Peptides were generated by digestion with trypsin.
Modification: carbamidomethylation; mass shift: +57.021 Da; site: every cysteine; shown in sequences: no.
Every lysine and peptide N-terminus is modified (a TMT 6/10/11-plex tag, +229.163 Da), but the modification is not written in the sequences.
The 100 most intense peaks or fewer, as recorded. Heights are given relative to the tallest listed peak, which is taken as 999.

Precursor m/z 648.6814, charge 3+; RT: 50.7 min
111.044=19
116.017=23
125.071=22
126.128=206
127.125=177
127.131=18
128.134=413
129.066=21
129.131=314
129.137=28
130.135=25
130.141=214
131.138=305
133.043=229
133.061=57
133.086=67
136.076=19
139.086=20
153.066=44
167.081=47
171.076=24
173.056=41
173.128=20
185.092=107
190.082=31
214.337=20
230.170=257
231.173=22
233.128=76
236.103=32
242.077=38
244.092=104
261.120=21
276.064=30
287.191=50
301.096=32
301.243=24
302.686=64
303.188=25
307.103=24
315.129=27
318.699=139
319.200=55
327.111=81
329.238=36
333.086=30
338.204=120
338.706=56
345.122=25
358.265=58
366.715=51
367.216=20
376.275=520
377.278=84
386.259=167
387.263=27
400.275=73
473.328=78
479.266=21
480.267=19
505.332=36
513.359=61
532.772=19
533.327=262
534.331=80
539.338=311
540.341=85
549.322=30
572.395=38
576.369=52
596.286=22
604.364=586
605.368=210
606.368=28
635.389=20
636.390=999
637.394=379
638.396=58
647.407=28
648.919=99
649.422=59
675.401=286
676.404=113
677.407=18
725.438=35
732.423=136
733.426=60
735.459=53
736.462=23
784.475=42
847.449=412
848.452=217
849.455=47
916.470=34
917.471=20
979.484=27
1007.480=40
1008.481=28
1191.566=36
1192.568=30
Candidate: GVFAAGDCTTVPYK, confident, 99%
PTMs: only the fixed ones
Elemental formula: C82[13C]8H140N18[15N]2O25S
Share of listed intensity explained: 81%
Bonds covered: 12 of 13
Neutral mass: 1943.022 Da
Order not fixed by the main ion series: none
Assigned peaks: 376.275 is y1 | 539.338 is y2 | 636.390 is y3 | 318.699 is y3++ | 735.459 is y4 | 287.191 is b1 | 386.259 is b2 | 533.327 is b3 | 604.364 is b4 | 675.401 is b5 | 732.423 is b6 | 847.449 is b7 | 1007.480 is b8 | 1191.566 is b10-H2O | 358.265 is a2 | 505.332 is a3 | 576.369 is a4 | 647.407 is a5 | 979.484 is a8 | 129.066 is int(AG) | 173.056 is int(GD) | 244.092 is int(AGD) | 276.064 is int(DC) | 315.129 is int(AAGD) | 333.086 is int(GDC) | 133.043 is immonium C(cam) | 136.076 is immonium Y | 230.170 is cleaved tag | 126.128 is reporter | 127.125 is reporter | 127.131 is reporter | 128.134 is reporter | 129.131 is reporter | 129.137 is reporter | 130.135 is reporter | 130.141 is reporter | 131.138 is reporter | 231.173 is cleaved tag 13C | 319.200 is y3++ 13C | 377.278 is y1 13C | 387.263 is b2 13C | 534.331 is b3 13C | 540.341 is y2 13C | 605.368 is b4 13C | 606.368 is b4 13C2 | 637.394 is y3 13C | 638.396 is y3 13C2 | 676.404 is b5 13C | 677.407 is b5 13C2 | 733.426 is b6 13C | 736.462 is y4 13C | 848.452 is b7 13C | 849.455 is b7 13C2 | 1008.481 is b8 13C | 1192.568 is b10-H2O 13C